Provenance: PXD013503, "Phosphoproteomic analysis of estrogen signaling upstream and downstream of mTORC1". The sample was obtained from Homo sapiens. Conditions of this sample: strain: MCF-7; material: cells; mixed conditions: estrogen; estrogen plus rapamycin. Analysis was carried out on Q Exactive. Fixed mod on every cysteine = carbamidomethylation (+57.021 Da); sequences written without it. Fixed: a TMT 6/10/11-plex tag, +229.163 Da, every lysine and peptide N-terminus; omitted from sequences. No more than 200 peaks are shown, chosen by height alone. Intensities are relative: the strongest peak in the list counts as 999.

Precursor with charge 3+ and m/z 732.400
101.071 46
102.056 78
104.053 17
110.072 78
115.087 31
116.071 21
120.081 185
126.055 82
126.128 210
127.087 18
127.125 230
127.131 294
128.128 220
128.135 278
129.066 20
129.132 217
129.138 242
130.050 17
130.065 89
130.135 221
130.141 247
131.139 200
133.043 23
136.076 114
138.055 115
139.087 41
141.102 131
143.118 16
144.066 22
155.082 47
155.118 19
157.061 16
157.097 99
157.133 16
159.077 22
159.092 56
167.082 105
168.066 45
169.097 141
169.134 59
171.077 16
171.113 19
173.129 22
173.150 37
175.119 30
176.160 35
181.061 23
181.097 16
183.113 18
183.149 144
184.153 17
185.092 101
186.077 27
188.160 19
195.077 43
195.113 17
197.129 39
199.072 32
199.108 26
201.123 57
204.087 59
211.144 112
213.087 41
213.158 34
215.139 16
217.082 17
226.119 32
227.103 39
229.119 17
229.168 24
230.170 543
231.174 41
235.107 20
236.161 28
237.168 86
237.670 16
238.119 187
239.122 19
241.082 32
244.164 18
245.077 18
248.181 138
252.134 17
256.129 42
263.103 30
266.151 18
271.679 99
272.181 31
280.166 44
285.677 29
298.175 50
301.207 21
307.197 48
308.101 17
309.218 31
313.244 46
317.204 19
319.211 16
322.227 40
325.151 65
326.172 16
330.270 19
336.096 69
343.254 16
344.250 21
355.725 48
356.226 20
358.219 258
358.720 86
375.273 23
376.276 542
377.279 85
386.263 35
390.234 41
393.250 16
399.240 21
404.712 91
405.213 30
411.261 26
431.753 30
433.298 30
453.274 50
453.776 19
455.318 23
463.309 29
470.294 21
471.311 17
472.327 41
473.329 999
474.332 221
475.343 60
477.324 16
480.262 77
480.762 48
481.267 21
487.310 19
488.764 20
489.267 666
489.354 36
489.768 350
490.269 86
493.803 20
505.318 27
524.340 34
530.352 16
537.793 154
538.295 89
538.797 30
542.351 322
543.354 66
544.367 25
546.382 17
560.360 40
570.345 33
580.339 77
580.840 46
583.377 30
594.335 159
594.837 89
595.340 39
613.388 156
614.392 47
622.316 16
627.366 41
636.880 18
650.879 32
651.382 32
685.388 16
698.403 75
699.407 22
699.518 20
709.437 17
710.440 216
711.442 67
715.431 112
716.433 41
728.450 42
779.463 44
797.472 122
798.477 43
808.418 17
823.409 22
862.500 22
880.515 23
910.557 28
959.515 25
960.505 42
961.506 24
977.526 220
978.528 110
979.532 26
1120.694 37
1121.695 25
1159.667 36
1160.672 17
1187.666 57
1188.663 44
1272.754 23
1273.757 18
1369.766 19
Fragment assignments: F immonium = 120.081 | reporter = 126.128 | reporter = 127.125 | reporter = 127.131 | reporter = 128.128 | reporter = 128.135 | reporter = 129.132 | reporter = 129.138 | reporter = 130.135 | reporter = 130.141 | reporter = 131.139 | internal PA-CO = 141.102 | internal SP-CO = 157.097 | internal SP-H2O = 167.082 | internal PA = 169.097 | internal LS-CO = 173.129 | internal LS-H2O = 183.113 | internal PL-CO = 183.149 | internal PL-CO isotope = 184.153 | internal SP = 185.092 | internal TL-H2O = 197.129 | internal LS = 201.123 | internal PL = 211.144 | internal DP = 213.087 | internal TL = 215.139 | internal LD = 229.119 | tag ion = 230.170 | tag ion isotope = 231.174 | internal DF-CO = 235.107 | y2++ = 237.168 | y2++ isotope = 237.670 | internal SPA-H2O = 238.119 | internal SPA-H2O isotope = 239.122 | b2++ = 244.164 | internal SPA = 256.129 | internal DF = 263.103 | y3-H3PO4++ = 271.679 | y3-H3PO4++ isotope = 272.181 | internal LSP-H2O = 280.166 | internal LSP = 298.175 | y4-H3PO4++ = 307.197 | internal DPL = 326.172 | internal PAS(+79.97) = 336.096 | y5-H3PO4++ = 355.725 | y5-H3PO4++ isotope = 356.226 | b4++ = 358.219 | b4++ isotope = 358.720 | y1 = 376.276 | y1 isotope = 377.279 | y6-H3PO4++ = 399.240 | y5++ = 404.712 | y5++ isotope = 405.213 | internal PLLS = 411.261 | b5++ = 431.753 | y2-H2O = 455.318 | b2-NH3 = 470.294 | y2 = 473.329 | y2 isotope = 474.332 | y2 2nd isotope = 475.343 | b6-H2O++ = 480.262 | b6-H2O++ isotope = 480.762 | b6-H2O++ 2nd isotope = 481.267 | b6++ = 489.267 | b6++ isotope = 489.768 | b6++ 2nd isotope = 490.269 | b7++ = 537.793 | b7++ isotope = 538.295 | b7++ 2nd isotope = 538.797 | y3-H3PO4 = 542.351 | y3-H3PO4 isotope = 543.354 | b3-NH3 = 583.377 | b8++ = 594.335 | b8++ isotope = 594.837 | b8++ 2nd isotope = 595.340 | y4-H3PO4 = 613.388 | y4-H3PO4 isotope = 614.392 | y3-H2O = 622.316 | b9++ = 650.879 | b9++ isotope = 651.382 | b10-H2O++ = 685.388 | b4-NH3 = 698.403 | b4-NH3 isotope = 699.407 | y5-H3PO4 = 710.440 | y5-H3PO4 isotope = 711.442 | b4 = 715.431 | b4 isotope = 716.433 | y6-H3PO4 = 797.472 | y6-H3PO4 isotope = 798.477 | y5 = 808.418 | b5 = 862.500 | y7-H3PO4 = 910.557 | b6-H2O = 959.515 | b6-NH3 = 960.505 | b6-NH3 isotope = 961.506 | b6 = 977.526 | b6 isotope = 978.528 | b6 2nd isotope = 979.532 | y9-H3PO4 = 1120.694 | y9-H3PO4 isotope = 1121.695 | a8 = 1159.667 | a8 isotope = 1160.672 | b8 = 1187.666 | b8 isotope = 1188.663 | b10-H2O = 1369.766
Peptide call: RTLDFDPLLSPAS(+79.97)PK
How sure: very high, 98%
Modifications: phosphorylation on S13
Elemental formula: C91[13C]8H162N21[15N]2O30P
Calculated mass: 2194.1805 Da
Intensity explained: 78%
Protein match: Akirin-2 (AKIRIN2, Q53H80)
Neutral mass: 2194.178 Da